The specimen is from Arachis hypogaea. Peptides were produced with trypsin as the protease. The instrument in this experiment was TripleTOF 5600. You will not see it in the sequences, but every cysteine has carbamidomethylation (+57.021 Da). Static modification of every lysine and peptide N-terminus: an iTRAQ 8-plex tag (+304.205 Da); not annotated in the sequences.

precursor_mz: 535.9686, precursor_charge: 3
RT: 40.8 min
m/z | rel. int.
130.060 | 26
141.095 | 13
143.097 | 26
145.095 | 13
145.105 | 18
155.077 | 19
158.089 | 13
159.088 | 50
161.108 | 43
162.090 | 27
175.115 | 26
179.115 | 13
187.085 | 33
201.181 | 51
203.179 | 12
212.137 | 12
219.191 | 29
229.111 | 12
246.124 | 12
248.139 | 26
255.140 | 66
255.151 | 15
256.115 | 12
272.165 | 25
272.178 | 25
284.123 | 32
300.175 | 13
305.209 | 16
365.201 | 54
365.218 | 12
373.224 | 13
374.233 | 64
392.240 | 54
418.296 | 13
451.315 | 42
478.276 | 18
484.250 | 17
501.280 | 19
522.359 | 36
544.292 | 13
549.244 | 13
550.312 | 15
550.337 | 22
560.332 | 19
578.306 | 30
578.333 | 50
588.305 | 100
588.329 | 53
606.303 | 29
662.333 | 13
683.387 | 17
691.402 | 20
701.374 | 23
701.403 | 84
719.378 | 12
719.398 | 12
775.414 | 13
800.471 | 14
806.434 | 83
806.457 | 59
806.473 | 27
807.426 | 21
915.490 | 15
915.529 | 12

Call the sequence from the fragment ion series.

The precursor appears at m/z 535.9686 with charge 3+; its neutral mass is 1604.884 Da.

Reading from the C-terminal end, the y series starts at water plus a proton (19.018):
y? 373.224: +354.206 = an unresolved gap
y? 501.280: +128.056 = Q
y? 588.305: +87.025 = S
y? 701.403: +113.098 = L/I
y? 800.471: +99.068 = V
y? 915.490: +115.019 = D
Gap from the last y ion to MH+: 690.40 = an unresolved gap

The b-ion series, read from the N-terminus, with a start of 1.007 (one proton):
b1 392.240: +391.233 = S with the terminal +304.21
b2 578.333: +186.093 = W
b3 691.402: +113.069 = L/I
b4 806.434: +115.032 = D

Result: SWLDVLSQ[gap 354.206], incomplete where a mass is shown. L = Leu or Ile.

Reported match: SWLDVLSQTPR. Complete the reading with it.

354.206: TPR, 354.202 by calculation
Its calculated mass is 1604.883 Da, and the precursor gives 1604.884.

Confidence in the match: very strong
Ion assignments: y3 = 373.224, y4 = 501.280, y5 = 588.305, y6 = 701.403, y7 = 800.471, y8 = 915.490, b1 = 392.240, b2 = 578.333, b3 = 691.402, b4 = 806.434, y4-NH3 = 484.250, y6-H2O = 683.387, a2 = 550.337
Another precursor seems to contribute: DADLIILEGMGR (3+), giving y5 = 549.244, b3 = 606.303, y6 = 662.333, y7 = 775.414